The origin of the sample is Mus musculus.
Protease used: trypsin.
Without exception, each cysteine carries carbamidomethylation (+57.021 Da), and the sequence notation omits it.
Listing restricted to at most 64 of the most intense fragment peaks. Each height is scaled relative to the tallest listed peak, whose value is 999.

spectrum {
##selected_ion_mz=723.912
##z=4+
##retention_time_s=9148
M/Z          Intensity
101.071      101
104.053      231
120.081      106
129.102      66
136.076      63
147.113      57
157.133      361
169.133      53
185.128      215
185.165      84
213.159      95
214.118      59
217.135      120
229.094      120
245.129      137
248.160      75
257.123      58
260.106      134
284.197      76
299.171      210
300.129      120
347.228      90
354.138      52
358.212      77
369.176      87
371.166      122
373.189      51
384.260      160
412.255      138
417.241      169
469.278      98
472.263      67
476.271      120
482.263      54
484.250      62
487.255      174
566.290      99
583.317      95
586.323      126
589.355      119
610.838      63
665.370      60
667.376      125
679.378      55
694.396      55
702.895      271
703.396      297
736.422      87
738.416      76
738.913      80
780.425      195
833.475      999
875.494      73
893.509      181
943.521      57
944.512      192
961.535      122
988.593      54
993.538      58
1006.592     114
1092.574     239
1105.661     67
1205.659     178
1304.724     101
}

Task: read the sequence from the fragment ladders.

The neutral mass of the precursor (m/z 723.912, 4+) is 2891.619 Da.

y ions: C-terminus first, starting mass water plus a proton (19.018):
y1 147.113: +128.095 = K
y2 248.160: +101.047 = T
y3 347.228: +99.068 = V
y4 476.271: +129.043 = E
y5 589.355: +113.084 = L/I
y6 736.422: +147.067 = F
y7 833.475: +97.053 = P
y8 961.535: +128.060 = Q
y9 1092.574: +131.039 = M
y10 1205.659: +113.085 = L/I
y11 1304.724: +99.065 = V
Last y ion to MH+: 1587.90 = an unread stretch

Take a proton (1.007) as the start and read the b series from the N-terminus:
b2 185.128: +184.121 = perhaps A + L/I (order unknown)
b? 299.171: +114.043 = possibly N, or G + G
b? 412.255: +113.084 = L/I
b? 469.278: +57.023 = G
b? 780.425: +311.147 = an unread stretch
b? 893.509: +113.084 = L/I
b? 1006.592: +113.083 = L/I
b? 1105.661: +99.069 = V

The complement of y 1304.724 lies 483.25 from b 1105.661: an unread stretch

Reading, N- to C-terminus: [184.121][114.043]LG[311.147]LLV[483.25]VLMQPFLEVTK (unresolved stretches are given as masses). Leu and Ile weigh the same, so both are written L.

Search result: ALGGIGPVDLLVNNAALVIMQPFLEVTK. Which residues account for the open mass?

184.121: AL, 184.121 by calculation
114.043: GG, 114.043 by calculation
311.147: PVD, 311.148 by calculation
483.25: NNAAL, 483.244 by calculation
Peptide mass: 2891.619 Da (calculated).

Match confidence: 99%
Fragment ions: 101.071 (immonium Q) | 104.053 (immonium M) | 120.081 (immonium F) | 129.102 (y1-H2O) | 147.113 (y1) | 157.133 (a2) | 185.128 (b2) | 185.165 (int LV-CO) | 213.159 (int LV) | 214.118 (int VN) | 217.135 (int IM-CO) | 229.094 (int NN) | 245.129 (int IM) | 248.160 (y2) | 257.123 (int NAA) | 260.106 (int MQ) | 284.197 (int ALV) | 299.171 (b4) | 300.129 (int NNA) | 347.228 (y3) | 358.212 (int PFL) | 369.176 (int GPVD) | 371.166 (int NNAA) | 373.189 (int IMQ) | 384.260 (a5) | 412.255 (b5) | 417.241 (y7²⁺) | 469.278 (b6) | 472.263 (y8-H2O²⁺) | 476.271 (y4) | 487.255 (int PFLE) | 586.323 (int PFLEV) | 589.355 (y5) | 736.422 (y6) | 780.425 (b9) | 833.475 (y7) | 875.494 (b10-H2O) | 893.509 (b10) | 943.521 (y8-H2O) | 944.512 (y8-NH3) | 961.535 (y8) | 1006.592 (b11) | 1092.574 (y9) | 1105.661 (b12) | 1205.659 (y10) | 1304.724 (y11)